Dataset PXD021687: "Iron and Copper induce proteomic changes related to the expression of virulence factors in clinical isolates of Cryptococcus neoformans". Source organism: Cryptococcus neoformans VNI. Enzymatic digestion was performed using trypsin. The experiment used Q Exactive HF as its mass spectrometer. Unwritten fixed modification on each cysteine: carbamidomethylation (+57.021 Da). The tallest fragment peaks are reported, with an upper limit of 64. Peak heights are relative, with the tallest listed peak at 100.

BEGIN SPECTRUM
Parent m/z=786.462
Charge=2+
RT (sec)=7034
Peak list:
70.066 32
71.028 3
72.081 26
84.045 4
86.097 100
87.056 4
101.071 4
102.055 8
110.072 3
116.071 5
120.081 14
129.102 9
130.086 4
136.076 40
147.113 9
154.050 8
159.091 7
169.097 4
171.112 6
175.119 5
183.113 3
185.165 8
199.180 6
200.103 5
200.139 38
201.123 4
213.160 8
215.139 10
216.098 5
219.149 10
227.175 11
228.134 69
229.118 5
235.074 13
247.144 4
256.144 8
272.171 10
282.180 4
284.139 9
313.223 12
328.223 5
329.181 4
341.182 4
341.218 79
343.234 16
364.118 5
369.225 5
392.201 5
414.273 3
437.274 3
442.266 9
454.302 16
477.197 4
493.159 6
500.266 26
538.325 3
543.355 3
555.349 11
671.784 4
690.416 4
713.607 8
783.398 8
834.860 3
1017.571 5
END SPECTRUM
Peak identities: 175.119 = y1 | 272.171 = y2 | 1017.571 = y9 | 228.134 = b2 | 341.218 = b3 | 454.302 = b4 | 555.349 = b5 | 437.274 = b4-NH3 | 538.325 = b5-NH3 | 87.056 = a1 | 200.139 = a2 | 313.223 = a3 | 183.113 = internal-SL-H2O | 199.180 = internal-LI-CO | 201.123 = internal-SL | 215.139 = internal-LT | 227.175 = internal-LI | 328.223 = internal-ILT | 70.066 = immonium P | 86.097 = immonium L/I | 136.076 = immonium Y
Possible peptides: {"NLILTPYTIASLPR": "90%"}
Modifications: none
Chemical formula: C73H122N18O20
Bonds covered: 6 of 13